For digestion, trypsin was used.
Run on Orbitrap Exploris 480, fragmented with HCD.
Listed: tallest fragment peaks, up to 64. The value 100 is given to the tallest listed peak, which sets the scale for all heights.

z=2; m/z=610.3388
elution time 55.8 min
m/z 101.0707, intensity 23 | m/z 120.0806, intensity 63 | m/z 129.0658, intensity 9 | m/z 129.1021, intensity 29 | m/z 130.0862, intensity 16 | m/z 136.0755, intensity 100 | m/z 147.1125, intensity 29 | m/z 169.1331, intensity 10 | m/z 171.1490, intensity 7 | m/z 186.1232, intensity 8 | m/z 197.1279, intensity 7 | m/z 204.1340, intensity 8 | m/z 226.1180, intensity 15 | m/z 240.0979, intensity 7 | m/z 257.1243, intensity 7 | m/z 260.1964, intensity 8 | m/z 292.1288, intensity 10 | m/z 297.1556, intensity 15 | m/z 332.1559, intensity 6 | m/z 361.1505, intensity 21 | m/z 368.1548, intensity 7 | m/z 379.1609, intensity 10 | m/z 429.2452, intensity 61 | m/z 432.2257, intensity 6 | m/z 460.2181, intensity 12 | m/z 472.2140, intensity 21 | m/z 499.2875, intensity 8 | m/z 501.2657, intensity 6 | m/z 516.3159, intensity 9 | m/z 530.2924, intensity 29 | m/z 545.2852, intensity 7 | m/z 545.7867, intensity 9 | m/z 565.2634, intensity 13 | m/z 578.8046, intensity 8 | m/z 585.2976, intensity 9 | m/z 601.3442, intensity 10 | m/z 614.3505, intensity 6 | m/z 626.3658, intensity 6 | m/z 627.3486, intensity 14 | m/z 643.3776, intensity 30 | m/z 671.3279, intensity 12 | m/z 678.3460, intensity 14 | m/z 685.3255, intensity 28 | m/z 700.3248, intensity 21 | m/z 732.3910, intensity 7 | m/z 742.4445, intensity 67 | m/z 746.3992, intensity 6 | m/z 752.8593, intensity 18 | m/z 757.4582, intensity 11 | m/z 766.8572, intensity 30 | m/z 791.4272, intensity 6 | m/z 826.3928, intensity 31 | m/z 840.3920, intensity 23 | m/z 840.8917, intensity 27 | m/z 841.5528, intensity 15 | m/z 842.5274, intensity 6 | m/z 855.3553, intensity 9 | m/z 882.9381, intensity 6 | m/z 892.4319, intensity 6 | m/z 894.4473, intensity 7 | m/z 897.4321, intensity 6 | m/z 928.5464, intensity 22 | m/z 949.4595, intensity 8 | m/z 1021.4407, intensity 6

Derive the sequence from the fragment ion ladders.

The neutral mass of the precursor (m/z 610.3388, 2+) is 1218.663 Da.

With water plus a proton (19.018) as the starting point, the y ladder from the C-terminus reads:
y1 147.1125: +128.0947 = K
y2 204.1340: +57.0215 = G
y4 429.2452: +225.1112 = possibly P + Q
y5 530.2924: +101.0472 = T
y6 643.3776: +113.0852 = L/I
y7 742.4445: +99.0669 = V
y9 928.5464: +186.1019 = possibly S + V
Gap from the last y ion to MH+: 291.12 = possibly Q + Y

Reading from the N-terminal end, the b series starts at a proton (1.007):
b? 129.0658: +128.0585 = possibly Q, or A + G
b? 292.1288: +163.0630 = Y
b? 379.1609: +87.0321 = S
b? 791.4272: +412.2663 = a gap, not read here

Given the precursor mass, the b ion at 379.1609 and the y ion at 742.4445 break bonds that are 99.07 apart: V

These steps get as far as (128.0585 Da)YSVVLT(225.1112 Da)GK, leaving the gaps open. Read L as L or I.

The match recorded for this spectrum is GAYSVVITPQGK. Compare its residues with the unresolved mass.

128.0585 Da is GA, whose residues add up to 128.059.
225.1112 Da is PQ, whose residues add up to 225.111.
Its calculated mass is 1218.661 Da, and the precursor gives 1218.663.

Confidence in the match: 99%
Assigned peaks: y(1) (147.1125), y(2) (204.1340), y(4) (429.2452), y(5) (530.2924), y(6) (643.3776), y(7) (742.4445), y(9) (928.5464), b(2) (129.0658), b(3) (292.1288), b(4) (379.1609), b(8) (791.4272), y(1)-H2O (129.1021), y(1)-NH3 (130.0862), y(2)-H2O (186.1232), b(4)-H2O (361.1505), b(5)-H2O (460.2181), a(2) (101.0707), internal-PQ (226.1180), imm Y (136.0755)
Looks chimeric with: AREDIDQQQREYFLQQQIK/4 at m/z 609.81, with y(2) (260.1964), b(4) (472.2140), y(4) (516.3159), b(5) (585.2976), b(6) (700.3248), y(6) (757.4582)